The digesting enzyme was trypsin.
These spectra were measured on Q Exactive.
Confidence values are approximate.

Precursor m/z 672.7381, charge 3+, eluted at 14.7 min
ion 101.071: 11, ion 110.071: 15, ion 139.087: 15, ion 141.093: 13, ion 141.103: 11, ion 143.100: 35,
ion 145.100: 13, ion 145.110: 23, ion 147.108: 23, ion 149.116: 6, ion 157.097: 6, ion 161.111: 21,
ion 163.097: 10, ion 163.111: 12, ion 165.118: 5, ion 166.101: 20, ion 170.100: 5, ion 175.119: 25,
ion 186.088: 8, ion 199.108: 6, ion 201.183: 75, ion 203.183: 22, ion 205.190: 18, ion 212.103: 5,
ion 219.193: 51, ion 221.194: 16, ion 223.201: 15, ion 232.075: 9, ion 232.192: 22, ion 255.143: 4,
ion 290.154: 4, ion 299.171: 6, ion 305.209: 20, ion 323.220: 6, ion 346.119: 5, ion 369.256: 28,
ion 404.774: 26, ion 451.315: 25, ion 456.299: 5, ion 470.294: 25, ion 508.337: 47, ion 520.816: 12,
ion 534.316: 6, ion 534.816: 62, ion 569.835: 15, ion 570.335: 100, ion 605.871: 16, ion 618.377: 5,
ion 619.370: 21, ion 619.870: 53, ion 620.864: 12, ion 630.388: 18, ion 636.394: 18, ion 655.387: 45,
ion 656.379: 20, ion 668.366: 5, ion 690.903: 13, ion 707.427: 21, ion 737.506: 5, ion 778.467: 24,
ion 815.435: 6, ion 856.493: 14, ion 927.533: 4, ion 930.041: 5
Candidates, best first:
#1 (+304.21)-K(+304.21)AMEAVAAQGK(+304.21) | 0.99
Mass error: -2.0 ppm
Explained intensity: 45%
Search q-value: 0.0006
Ions assigned: {"570.335": "b5 2+", "534.816": "b4 2+", "619.870": "b6 2+", "508.337": "y2", "655.387": "b7 2+", "369.256": "b1 2+", "404.774": "b2 2+", "470.294": "b3 2+", "451.315": "y1", "778.467": "y5", "619.370": "y3-NH3", "707.427": "y4", "305.209": "cleaved tag", "636.394": "y3", "690.903": "b8 2+", "101.071": "imm. Q", "737.506": "b1"}